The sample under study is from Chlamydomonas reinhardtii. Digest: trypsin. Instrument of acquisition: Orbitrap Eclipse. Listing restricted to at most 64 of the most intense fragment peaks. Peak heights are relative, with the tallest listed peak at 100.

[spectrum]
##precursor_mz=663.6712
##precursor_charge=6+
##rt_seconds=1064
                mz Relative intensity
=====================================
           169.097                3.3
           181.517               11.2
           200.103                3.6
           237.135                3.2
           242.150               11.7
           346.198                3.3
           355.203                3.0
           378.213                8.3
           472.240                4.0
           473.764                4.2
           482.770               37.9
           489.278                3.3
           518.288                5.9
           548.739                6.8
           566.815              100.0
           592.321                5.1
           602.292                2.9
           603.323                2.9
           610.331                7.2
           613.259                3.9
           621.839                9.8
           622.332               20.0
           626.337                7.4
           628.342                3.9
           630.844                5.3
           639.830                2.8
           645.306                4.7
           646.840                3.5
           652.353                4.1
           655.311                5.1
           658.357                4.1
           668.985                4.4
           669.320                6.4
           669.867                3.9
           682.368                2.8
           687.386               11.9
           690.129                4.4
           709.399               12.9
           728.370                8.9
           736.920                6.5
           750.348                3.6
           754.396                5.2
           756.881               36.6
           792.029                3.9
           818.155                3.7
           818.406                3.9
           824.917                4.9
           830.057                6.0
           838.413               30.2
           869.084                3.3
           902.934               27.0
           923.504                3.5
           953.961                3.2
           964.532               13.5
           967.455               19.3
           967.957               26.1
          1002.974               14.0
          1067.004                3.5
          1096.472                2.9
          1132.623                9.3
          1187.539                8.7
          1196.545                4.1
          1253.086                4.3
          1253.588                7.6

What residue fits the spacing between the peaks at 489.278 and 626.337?
With a residue mass of 137.059, histidine (H) matches the gap of 137.059.

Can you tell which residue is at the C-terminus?
R, arginine.

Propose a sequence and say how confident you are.
RPTAPSVPGRGESYGYEEAQDGSLVLQPAPLQHTGVGR (prob. 0.99)

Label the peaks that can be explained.
y5	489.278
y6	626.337
y7	754.396
y9	964.532
y9 2+	482.770
y10 2+	518.288
y11	1132.623
y11 2+	566.815
y11 3+	378.213
y12 2+	630.844
y13 2+	687.386
y14 2+	736.920
y19 3+	658.357
b6	610.331
b7	709.399
b12 2+	603.323
b13 2+	646.840
b14 2+	728.370
b15 2+	756.881
b16 2+	838.413
b17 2+	902.934
b17 3+	602.292
b18 2+	967.455
b18 3+	645.306
b19 2+	1002.974
b19 3+	668.985
b20 2+	1067.004
b23 2+	1196.545
b24 2+	1253.086
y9-H2O 2+	473.764
y12-H2O 2+	621.839
y12-NH3 2+	622.332
b2-NH3	237.135
b6-H2O	592.321
b7-H2O 2+	346.198
b23-H2O 2+	1187.539
int(AP)	169.097
int(AQ)	200.103
int(LQ)	242.150
b19 3+ iso1	669.320
b18 2+ iso1	967.957
b24 2+ iso1	1253.588

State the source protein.
Uncharacterized protein (CHLRE_09g415650v5, A0A2K3DFZ1), residues 144 to 181.

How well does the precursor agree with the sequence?
The calculated m/z equals 663.6711; accordingly, the error equals +0.2 ppm.

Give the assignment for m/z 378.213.
That's y11 3+ at m/z 378.213, in other words the last 11 residues (PAPLQHTGVGR), charge 3+.